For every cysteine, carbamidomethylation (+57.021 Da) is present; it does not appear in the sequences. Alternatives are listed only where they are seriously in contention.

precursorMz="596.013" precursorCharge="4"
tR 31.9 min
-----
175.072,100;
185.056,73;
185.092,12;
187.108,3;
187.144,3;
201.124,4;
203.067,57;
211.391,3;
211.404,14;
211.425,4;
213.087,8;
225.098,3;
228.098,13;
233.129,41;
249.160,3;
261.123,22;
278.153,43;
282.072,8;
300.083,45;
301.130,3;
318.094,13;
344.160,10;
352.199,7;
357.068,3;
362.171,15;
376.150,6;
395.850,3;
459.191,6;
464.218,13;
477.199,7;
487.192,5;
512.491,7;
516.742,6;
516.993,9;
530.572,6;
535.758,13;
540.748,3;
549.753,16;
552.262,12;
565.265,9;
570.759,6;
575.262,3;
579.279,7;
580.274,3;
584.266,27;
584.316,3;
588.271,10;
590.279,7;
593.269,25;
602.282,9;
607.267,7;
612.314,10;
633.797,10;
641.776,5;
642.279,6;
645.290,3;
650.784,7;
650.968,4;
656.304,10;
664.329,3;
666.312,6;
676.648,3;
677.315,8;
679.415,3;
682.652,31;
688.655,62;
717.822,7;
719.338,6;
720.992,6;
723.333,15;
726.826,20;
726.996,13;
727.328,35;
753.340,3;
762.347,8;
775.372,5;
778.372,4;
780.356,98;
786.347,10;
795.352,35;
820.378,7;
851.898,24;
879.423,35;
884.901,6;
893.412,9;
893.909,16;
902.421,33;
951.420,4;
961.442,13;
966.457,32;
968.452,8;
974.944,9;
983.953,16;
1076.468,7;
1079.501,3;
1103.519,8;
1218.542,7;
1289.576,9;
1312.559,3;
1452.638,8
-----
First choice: DSDPYTLHYADHSVGGTTGEMK - confident, 99%
Molecular formula: C101H149N27O38S
Monoisotopic mass: 2380.0278 Da
Intensity explained: 69%
Bonds covered: 18 of 21
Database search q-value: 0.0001
Protein: Geranylgeranyl diphosphate reductase (chlP, Q55087)
Location: 126-147
Neutral mass: 2380.023 Da
Order not fixed by the main ion series: D1-S2, G19-E20, M21-K22
Fragment assignments: 278.153: y2, 464.218: y4, 565.265: y5, 666.312: y6, 723.333: y7, 362.171: y7²⁺, 780.356: y8, 879.423: y9, 966.457: y10, 1103.519: y11, 552.262: y11²⁺, 1218.542: y12, 1289.576: y13, 645.290: y13²⁺, 1452.638: y14, 726.826: y14²⁺, 795.352: y15²⁺, 530.572: y15³⁺, 851.898: y16²⁺, 902.421: y17²⁺, 983.953: y18²⁺, 656.304: y18³⁺, 688.655: y19³⁺, 516.742: y19⁴⁺, 726.996: y20³⁺, 203.067: b2, 318.094: b3, 261.123: y2-NH3, 762.347: y8-H2O, 717.822: y14-H2O²⁺, 786.347: y15-H2O²⁺, 893.412: y17-H2O²⁺, 893.909: y17-NH3²⁺, 974.944: y18-H2O²⁺, 185.056: b2-H2O, 300.083: b3-H2O, 175.072: a2, 185.092: internal DP-CO, 187.108: internal SV, 213.087: internal DP, 225.098: internal HS, 301.130: internal HY, 352.199: internal TLH, 376.150: internal DPY, 477.199: internal DPYT, 487.192: internal HYAD, 612.314: internal PYTLH, 775.372: internal PYTLHY, 516.993: y19⁴⁺ 13C

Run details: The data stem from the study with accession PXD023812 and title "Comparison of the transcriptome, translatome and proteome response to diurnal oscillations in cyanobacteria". Species of origin: Synechocystis sp. PCC 6803 substr. GT-I. Recorded for this sample: strain: PCC 6803 substrain GT-I; material: cells; medium: BG-11; setting: turbidostat photobioreactor, artificial day-night light regime, 7% CO2. Proteolysis was carried out with trypsin. The mass spectrometer used was Q Exactive HF, with HCD as the fragmentation method.